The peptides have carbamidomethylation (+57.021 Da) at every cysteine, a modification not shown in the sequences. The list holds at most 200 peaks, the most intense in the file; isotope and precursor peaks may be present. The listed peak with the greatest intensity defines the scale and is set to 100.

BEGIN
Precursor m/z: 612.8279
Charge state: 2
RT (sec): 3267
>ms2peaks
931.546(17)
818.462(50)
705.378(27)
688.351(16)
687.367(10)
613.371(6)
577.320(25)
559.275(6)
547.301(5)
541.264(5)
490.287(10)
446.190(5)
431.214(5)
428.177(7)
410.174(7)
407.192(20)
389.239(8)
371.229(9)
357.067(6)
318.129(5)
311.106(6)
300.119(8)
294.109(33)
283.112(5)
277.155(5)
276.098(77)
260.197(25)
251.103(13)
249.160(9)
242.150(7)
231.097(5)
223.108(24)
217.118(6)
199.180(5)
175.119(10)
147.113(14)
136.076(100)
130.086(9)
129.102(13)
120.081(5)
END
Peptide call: (+43.01)-SYLLQSTELK
Certainty: 0.99
Elemental formula: C54H89N13O19; Monoisotopic mass: 1223.6398 Da; Precursor error: +1.2 ppm; Intensity explained: 82%; Cleavages seen: 8 of 9; Species: Homo sapiens; Order not fixed by the main ion series: S1-Y2
Marked peaks:
- Imm-Y, 136.076
- b2-H2O, 276.098
- y7, 818.462
- b2, 294.109
- y6, 705.378
- y5, 577.320
- y2, 260.197
- b3, 407.192
- y8, 931.546
- y6-NH3, 688.351
- y1, 147.113
- y1-H2O, 129.102
- y6-H2O, 687.367
- y4, 490.287
- int. YL-CO, 249.160
- y3-H2O, 371.229
- y1-NH3, 130.086
- int. STE-H2O, 300.119
- y3, 389.239
- int. LQ, 242.150
- int. TE, 231.097
- int. STE, 318.129
- int. STEL, 431.214
- int. QSTE, 446.190
- int. YL, 277.155

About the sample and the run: In terms of species, the sample is from Homo sapiens. Sample conditions: clinical group: histologically normal; time: adult; material: monocytes; extract: basic reversed-phase peptide fractionation; method: basic reversed-phase fractionation, LTQ Orbitrap Elite; fraction: 10. Proteins were proteolysed with trypsin. Fragmentation used: HCD.